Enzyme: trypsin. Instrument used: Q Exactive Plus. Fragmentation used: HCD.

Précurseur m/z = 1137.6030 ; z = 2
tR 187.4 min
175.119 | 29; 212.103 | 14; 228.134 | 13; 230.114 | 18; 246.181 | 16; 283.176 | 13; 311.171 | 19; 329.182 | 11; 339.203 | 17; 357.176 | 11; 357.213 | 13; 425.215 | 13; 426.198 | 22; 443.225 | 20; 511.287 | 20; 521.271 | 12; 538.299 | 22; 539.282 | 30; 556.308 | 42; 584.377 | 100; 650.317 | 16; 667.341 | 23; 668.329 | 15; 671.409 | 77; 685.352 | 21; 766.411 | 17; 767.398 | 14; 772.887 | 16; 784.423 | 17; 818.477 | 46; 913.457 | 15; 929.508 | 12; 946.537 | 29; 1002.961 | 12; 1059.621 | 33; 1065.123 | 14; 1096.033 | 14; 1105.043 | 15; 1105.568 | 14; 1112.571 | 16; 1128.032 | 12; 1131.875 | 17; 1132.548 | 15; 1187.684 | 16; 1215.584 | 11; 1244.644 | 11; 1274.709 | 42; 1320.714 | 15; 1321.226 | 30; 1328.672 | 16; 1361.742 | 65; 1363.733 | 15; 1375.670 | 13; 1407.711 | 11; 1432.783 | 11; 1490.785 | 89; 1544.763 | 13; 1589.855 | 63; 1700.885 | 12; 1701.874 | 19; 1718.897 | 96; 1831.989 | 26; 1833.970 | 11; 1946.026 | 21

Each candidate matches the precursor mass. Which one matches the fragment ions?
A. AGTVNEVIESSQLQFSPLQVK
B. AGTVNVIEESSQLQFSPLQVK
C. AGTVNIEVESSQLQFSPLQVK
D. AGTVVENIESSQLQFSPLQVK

Result: C, AGTVNIEVESSQLQFSPLQVK.

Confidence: 99%
Annotation: y2+ 246.181 | y5+ 584.377 | y6+ 671.409 | y7+ 818.477 | y8+ 946.537 | y9+ 1059.621 | y10+ 1187.684 | y11+ 1274.709 | y12+ 1361.742 | y13+ 1490.785 | y14+ 1589.855 | y15+ 1718.897 | y16+ 1831.989 | y17+ 1946.026 | b3+ 230.114 | b4+ 329.182 | b5+ 443.225 | b6+ 556.308 | b7+ 685.352 | b8+ 784.423 | b9+ 913.457 | b12+ 1215.584 | b13+ 1328.672 | y3-NH3+ 357.213 | y8-NH3+ 929.508 | y15-H2O+ 1700.885 | y15-NH3+ 1701.874 | b3-H2O+ 212.103 | b4-H2O+ 311.171 | b5-H2O+ 425.215 | b5-NH3+ 426.198 | b6-H2O+ 538.299 | b6-NH3+ 539.282 | b7-H2O+ 667.341 | b7-NH3+ 668.329 | b8-H2O+ 766.411 | b8-NH3+ 767.398 | int NI 228.134 | int PLQ 339.203 | int NIE 357.176